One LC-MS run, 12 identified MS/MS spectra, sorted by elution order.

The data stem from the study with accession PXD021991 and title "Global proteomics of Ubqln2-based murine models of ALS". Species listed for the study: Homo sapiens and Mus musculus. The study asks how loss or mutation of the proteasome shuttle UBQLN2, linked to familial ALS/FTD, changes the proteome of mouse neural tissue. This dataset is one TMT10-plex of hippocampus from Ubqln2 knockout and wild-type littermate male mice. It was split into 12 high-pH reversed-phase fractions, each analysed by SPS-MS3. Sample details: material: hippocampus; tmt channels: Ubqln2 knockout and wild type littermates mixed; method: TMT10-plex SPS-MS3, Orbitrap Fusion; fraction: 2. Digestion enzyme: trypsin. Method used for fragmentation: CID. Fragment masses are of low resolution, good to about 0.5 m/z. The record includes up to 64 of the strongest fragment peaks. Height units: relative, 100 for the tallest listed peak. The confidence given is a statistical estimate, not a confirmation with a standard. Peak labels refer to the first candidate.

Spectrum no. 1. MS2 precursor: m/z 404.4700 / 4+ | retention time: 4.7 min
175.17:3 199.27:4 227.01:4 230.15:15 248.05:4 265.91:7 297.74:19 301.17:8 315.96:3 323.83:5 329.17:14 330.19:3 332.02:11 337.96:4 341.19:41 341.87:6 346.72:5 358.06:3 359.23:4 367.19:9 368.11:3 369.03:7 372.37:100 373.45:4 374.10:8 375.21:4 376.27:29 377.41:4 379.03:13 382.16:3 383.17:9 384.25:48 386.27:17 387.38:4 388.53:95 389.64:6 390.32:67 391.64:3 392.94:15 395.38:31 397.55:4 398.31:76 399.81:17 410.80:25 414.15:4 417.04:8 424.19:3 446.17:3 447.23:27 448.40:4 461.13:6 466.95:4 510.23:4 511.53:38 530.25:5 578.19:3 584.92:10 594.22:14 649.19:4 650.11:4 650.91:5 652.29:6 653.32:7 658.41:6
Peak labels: y3(2+) at 297.74, b7(3+) at 341.19, b1 at 367.19, b1 isotope at 368.11, y1 at 376.27, y1 isotope at 377.41, b8(3+) at 390.32, b5(2+) at 398.31, y5(2+) at 410.80, y9(3+) at 417.04, b2 at 424.19, y2 at 447.23, y2 isotope at 448.40, b7(2+) at 511.53, b8(2+) at 584.92, y3 at 594.22, b4 at 658.41
Candidate: (+229.16)-HGPHHPEM(+15.99)AK(+229.16) (near certain)

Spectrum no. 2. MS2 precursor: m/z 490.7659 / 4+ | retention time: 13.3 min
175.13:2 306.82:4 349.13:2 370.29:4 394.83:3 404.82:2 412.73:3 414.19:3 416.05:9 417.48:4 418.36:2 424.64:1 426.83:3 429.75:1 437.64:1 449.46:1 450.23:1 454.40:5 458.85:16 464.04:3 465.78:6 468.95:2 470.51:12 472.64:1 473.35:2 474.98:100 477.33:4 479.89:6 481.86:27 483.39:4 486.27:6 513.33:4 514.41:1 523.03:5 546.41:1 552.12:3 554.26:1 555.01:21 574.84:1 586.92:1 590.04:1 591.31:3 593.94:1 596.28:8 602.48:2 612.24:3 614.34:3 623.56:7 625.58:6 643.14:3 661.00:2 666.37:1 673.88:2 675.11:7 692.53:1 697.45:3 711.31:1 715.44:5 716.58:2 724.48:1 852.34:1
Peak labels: b2 at 414.19, y10(3+) at 416.05, b6(2+) at 426.83, y4 at 474.98, b3 at 513.33, b3 isotope at 514.41, y9(2+) at 555.01, y5 at 612.24, b4 at 614.34, b9(2+) at 625.58, y11(2+) at 673.88, b10(2+) at 675.11, b5-18 at 697.45, b5 at 715.44, b5 isotope at 716.58
Candidate: (+229.16)-ALVTTHHLM(+15.99)VHGNER (near certain)

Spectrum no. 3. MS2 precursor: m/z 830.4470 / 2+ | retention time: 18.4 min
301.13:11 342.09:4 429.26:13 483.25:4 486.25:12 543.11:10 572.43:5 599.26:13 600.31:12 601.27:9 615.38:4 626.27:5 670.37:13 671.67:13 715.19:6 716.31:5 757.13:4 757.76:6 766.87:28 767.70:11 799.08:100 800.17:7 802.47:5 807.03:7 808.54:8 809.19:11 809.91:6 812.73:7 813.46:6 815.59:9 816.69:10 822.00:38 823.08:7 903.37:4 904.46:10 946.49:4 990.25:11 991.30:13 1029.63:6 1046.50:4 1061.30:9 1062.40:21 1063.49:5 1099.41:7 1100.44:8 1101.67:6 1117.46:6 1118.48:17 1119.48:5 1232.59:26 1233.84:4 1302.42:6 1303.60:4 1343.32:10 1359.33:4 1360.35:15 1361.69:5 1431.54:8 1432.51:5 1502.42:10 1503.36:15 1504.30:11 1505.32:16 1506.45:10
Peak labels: b1 at 301.13, y3-17 at 342.09, b2 at 429.26, b3 at 486.25, y5 at 543.11, b4 at 599.26, b5 at 670.37, y7 at 715.19, y8 at 802.47, y9 at 903.37, b9 at 1046.50, b10-17 at 1100.44, b10 at 1117.46
Candidate: (+229.16)-AQGLASTSTAPSPSR (near certain)

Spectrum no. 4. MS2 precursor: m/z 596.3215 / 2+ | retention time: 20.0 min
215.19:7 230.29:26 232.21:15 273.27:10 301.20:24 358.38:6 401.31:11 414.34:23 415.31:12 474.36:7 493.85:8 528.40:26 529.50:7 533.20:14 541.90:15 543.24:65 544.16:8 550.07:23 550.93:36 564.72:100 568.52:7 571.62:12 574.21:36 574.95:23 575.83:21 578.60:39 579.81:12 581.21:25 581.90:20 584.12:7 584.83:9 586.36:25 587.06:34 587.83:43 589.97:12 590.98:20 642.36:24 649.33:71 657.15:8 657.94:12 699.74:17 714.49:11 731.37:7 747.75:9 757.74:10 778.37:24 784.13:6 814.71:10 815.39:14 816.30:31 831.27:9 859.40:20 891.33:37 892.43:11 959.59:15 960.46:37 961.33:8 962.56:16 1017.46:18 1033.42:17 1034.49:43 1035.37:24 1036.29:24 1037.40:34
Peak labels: y2-17 at 215.19, y2 at 232.21, a1 at 273.27, b1 at 301.20, b2 at 414.34, y5-17 at 533.20, b3 at 543.24, b3 isotope at 544.16, y5 at 550.07, precursor-18(2+) at 587.06, b4 at 642.36, y6 at 649.33, y7 at 778.37, b6 at 859.40, y8 at 891.33, y8 isotope at 892.43, b7 at 960.46, b7 isotope at 961.33, b8 at 1017.46
Candidate: (+229.16)-ALEVGC(+57.02)TGR (near certain)

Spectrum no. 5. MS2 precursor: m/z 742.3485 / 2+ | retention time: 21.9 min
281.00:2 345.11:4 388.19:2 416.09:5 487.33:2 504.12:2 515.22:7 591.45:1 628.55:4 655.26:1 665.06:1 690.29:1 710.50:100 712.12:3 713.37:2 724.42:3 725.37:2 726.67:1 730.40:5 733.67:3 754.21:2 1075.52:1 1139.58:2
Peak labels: b1 at 345.11, y6-18 at 712.12, y6-17 at 713.37, y6 at 730.40
Candidate: (+229.16)-DM(+15.99)YVPNPSC(+57.02)R (very likely)

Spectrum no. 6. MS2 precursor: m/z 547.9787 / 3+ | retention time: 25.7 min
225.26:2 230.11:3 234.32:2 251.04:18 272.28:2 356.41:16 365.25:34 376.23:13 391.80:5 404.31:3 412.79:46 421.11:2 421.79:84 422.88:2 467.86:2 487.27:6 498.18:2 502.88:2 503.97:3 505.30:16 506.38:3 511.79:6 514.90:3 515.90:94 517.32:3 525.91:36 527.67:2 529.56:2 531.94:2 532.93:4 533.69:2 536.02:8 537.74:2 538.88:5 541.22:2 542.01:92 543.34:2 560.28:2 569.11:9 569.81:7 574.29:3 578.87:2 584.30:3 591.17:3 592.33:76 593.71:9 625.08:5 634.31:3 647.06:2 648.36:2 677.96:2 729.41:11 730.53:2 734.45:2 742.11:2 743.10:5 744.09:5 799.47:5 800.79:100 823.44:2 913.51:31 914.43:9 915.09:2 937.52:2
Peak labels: y4(2+) at 365.25, y1 at 376.23, b6-18(2+) at 391.80, y5-18(2+) at 412.79, y5(2+) at 421.79, y2 at 505.30, y2 isotope at 506.38, b8(2+) at 525.91, precursor-18(3+) at 542.01, b9(2+) or y8-18(2+) at 569.11, y3-18 at 574.29, b4 at 584.30, y3 at 592.33, y4 at 729.41, y4 isotope at 730.53, b7 at 913.51, b7 isotope at 914.43
Candidate: (+229.16)-VGTPTDIHSEK(+229.16) (near certain)

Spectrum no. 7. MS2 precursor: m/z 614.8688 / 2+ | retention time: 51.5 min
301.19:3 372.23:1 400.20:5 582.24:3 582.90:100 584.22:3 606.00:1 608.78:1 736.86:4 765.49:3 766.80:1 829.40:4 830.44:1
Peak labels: b1 at 301.19, a2 at 372.23, b2 at 400.20, a4 at 582.24, y7 at 829.40, y7 isotope at 830.44
Candidate: (+229.16)-AVPLPM(+15.99)TVR (very likely)

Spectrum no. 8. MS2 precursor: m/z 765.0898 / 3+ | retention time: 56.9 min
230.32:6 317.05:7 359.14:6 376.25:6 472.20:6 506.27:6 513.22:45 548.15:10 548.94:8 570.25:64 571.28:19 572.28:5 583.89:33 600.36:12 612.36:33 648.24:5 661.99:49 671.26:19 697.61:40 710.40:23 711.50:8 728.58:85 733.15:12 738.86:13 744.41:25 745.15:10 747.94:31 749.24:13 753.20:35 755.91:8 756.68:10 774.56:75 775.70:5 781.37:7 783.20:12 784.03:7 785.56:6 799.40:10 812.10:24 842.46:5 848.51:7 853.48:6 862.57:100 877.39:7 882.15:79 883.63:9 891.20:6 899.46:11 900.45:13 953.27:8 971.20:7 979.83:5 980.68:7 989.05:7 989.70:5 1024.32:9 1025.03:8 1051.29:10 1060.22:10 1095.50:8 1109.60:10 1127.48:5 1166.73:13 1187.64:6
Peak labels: y3 at 317.05, y5 at 513.22, y6 at 570.25, y6 isotope at 571.28, b12(2+) at 583.89, b13(2+) at 612.36, b14(2+) at 661.99, y7 at 671.26, b15(2+) at 697.61, y8-18 at 710.40, y8-18 isotope at 711.50, y8 at 728.58, b16-18(2+) at 738.86, b16(2+) at 747.94, b17-18(2+) at 774.56, b17(2+) at 783.20, b7 at 785.56, y9 at 799.40, b18(2+) at 812.10, b8 at 842.46, b19-18(2+) at 853.48, b19(2+) at 862.57, b20-18(2+) at 882.15, b20(2+) at 891.20, b9 at 899.46, y10 at 900.45, b22(2+) at 989.05, b23(2+) at 1024.32, b24-18(2+) at 1051.29, b24(2+) at 1060.22, b11 at 1095.50, y13-18 at 1109.60, y13 at 1127.48, b12 at 1166.73
Candidate: (+229.16)-ASPAGTAGGPVAGVATAGTGPVAAR (near certain)

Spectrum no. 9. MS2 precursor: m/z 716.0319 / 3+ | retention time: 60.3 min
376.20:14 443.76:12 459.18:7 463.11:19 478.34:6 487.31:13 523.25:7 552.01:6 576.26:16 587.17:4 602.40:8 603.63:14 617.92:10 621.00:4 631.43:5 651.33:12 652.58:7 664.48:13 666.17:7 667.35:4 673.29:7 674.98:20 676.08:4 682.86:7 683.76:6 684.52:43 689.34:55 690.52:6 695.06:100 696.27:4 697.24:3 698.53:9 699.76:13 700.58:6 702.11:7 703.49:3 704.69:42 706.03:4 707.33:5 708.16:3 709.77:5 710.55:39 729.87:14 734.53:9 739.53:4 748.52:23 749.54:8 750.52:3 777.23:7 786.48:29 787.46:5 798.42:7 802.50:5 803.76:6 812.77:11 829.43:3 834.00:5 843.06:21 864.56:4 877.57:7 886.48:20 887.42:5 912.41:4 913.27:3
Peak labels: y1 at 376.20, b5(2+) at 443.76, b6(2+) at 487.31, y2 at 523.25, b8(2+) at 617.92, y3 at 651.33, b9(2+) at 674.98, y9(2+) at 699.76, b10(2+) at 748.52, y4 at 798.42, b11(2+) at 812.77, b5 at 886.48, b5 isotope at 887.42, y5 at 912.41
Candidate: (+229.16)-YINEHSFNNFQM(+15.99)K(+229.16) (near certain)

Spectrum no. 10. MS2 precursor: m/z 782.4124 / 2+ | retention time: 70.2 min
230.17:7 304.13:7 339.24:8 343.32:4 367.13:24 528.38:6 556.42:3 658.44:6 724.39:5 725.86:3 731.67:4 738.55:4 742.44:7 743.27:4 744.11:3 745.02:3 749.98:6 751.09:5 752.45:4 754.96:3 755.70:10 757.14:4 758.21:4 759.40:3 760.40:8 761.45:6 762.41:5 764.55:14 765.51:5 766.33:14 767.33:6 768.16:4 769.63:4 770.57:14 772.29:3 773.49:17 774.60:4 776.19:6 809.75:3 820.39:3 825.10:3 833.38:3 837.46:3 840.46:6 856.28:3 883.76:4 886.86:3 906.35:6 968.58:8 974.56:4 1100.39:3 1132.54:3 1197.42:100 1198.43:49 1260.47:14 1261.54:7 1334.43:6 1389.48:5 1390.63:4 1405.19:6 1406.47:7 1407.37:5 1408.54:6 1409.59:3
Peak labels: y2 at 304.13, a1 at 339.24, b1 at 367.13, b4 at 724.39, precursor-18(2+) at 773.49, b5 at 837.46, y6 at 840.46, b6 at 968.58, y8 at 1100.39, y9 at 1197.42, y9 isotope at 1198.43, b8 at 1260.47, b8 isotope at 1261.54
Candidate: (+229.16)-HPFILMYEER (near certain)

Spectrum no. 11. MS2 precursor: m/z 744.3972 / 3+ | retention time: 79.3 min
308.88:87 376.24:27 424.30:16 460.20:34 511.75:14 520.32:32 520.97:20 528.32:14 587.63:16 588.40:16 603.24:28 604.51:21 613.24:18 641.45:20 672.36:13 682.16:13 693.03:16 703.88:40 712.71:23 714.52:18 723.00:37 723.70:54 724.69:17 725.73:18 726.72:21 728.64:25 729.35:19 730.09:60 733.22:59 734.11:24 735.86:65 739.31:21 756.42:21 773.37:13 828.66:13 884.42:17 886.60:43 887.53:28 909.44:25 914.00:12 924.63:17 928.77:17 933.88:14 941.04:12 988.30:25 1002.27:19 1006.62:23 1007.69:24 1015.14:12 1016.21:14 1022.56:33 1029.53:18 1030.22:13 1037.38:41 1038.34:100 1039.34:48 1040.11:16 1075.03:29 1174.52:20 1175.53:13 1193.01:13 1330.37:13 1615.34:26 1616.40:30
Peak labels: y5(2+) at 308.88, y4 at 460.20, y9(2+) at 520.32, b4 at 528.32, y10(2+) or a5 at 613.24, b5 at 641.45, b14(2+) at 886.60, y15(2+) at 909.44, b8 at 1006.62, b17(2+) at 1029.53, b9-18 at 1174.52, b9-18 isotope at 1175.53
Candidate: (+229.16)-GGALITYTWPPNDRPSTR (very likely)

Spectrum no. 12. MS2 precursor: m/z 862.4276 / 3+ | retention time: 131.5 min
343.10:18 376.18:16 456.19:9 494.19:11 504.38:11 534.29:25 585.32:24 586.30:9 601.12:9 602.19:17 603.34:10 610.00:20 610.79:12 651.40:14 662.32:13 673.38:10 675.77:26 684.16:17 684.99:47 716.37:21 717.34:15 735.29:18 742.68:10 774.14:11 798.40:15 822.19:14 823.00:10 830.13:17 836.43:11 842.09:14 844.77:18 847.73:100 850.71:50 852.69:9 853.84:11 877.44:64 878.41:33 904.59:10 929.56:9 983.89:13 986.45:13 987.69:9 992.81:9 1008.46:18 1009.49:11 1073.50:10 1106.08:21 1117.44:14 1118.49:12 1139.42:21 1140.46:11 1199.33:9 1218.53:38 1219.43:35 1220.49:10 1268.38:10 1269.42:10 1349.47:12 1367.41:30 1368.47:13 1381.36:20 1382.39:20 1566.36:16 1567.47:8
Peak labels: b1 at 343.10, y1 at 376.18, y3 at 534.29, b3 at 602.19, b9(2+) at 610.00, y4 at 662.32, y10(2+) at 684.16, y11(2+) at 735.29, b5 at 798.40, y5 at 822.19, b7 at 986.45, y16(2+) at 992.81, b8 at 1117.44, b8 isotope at 1118.49, y8 at 1199.33, b9 at 1218.53, b9 isotope at 1219.43, y10-18 at 1349.47, y10 at 1367.41, y10 isotope at 1368.47
Candidate: (+229.16)-LQMPVMGMTPADDFC(+57.02)QGTK(+229.16) (near certain)